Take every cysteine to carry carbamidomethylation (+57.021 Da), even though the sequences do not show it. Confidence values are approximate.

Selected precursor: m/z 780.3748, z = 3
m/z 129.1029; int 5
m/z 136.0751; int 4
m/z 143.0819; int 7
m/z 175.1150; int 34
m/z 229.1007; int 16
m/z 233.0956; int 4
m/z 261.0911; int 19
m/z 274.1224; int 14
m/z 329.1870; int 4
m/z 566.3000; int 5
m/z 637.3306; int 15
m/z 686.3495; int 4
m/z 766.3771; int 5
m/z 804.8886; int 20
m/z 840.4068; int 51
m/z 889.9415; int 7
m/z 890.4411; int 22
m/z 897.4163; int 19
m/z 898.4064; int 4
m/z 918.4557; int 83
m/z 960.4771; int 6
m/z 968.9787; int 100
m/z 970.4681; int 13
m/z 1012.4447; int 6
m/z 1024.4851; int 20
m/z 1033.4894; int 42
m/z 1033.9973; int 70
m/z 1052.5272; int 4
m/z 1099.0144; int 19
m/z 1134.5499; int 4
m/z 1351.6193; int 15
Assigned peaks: 566.3000 y4, 637.3306 y5 +A, 766.3771 y6 +E, 897.4163 y7 +M, 1012.4447 y8 +D, 1351.6193 y11 +PIE, 804.8886 y13++ +TR, 840.4068 y14++ +A, 889.9415 y15++ +V, 918.4557 y16++ +G, 968.9787 y17++ +T, 1033.4894 y18++ +E, 1099.0144 y19++ +M, 1134.5499 y20++ +A, 143.0819 b2 +AA, 274.1224 b3 +M, 960.4771 y17-NH3++, 1024.4851 y18-H2O++, 970.4681 b10-H2O, 233.0956 internal ME-CO, 261.0911 internal ME, 136.0751 Imm-Y, 1033.9973 y18++ isotope
Leading candidate: AAMETGVATRPIEDMEAYLDR
Estimated confidence: 99%
PTMs: none; Calculated monoisotopic mass: 2338.0933 Da; Error: +3.9 ppm; Explained intensity: 85%; Backbone bonds with an ion: 14 of 20; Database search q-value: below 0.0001; From protein: MaeB, NADP-dependent malic enzyme (maeB, Q57DB2); Neutral mass: 2338.103 Da

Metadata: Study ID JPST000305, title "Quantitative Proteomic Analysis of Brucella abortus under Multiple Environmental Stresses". The sample analysed here came from Brucella abortus. Conditions of this sample: strain: 104-M; material: cells. Cleaved with trypsin. What were the spectra measured on? Q Exactive.